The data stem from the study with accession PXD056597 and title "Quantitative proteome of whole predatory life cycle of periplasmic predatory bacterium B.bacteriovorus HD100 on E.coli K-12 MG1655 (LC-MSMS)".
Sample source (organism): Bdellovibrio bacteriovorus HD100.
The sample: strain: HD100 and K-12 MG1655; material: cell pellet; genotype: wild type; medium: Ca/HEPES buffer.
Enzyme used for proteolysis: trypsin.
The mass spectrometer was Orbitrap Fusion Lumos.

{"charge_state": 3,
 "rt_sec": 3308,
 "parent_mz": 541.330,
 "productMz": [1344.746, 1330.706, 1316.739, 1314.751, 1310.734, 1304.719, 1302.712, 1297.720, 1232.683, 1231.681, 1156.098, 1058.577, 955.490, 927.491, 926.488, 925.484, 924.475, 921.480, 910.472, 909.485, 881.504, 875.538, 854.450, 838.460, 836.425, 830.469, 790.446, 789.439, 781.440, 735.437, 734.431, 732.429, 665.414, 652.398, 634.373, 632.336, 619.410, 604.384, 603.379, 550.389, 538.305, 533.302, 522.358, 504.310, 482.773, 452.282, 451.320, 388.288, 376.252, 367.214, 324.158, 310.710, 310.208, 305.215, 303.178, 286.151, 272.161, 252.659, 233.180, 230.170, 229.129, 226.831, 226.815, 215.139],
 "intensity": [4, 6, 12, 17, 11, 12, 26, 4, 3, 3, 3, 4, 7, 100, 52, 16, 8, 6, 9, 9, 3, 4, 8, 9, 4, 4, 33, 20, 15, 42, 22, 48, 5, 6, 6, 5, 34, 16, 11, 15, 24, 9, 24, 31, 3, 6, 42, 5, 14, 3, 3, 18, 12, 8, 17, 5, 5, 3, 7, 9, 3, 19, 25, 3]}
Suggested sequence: (+304.21)-AQVEGLTPAK(+304.21)
Est. probability: 99%
Calculated monoisotopic mass: 1620.9696 Da
Cleavages seen: 7 of 9
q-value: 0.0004
Species: Bdellovibrio bacteriovorus
Precursor neutral mass: 1620.968 Da
Order taken from the database: E4-G5, L6-T7
Peaks accounted for: y1 (451.320), y2 (522.358), y3 (619.410), y3 2+ (310.208), b1 (376.252), b2 (504.310), b3 (603.379), b5 (789.439), int GLT (272.161), whole tag (305.215)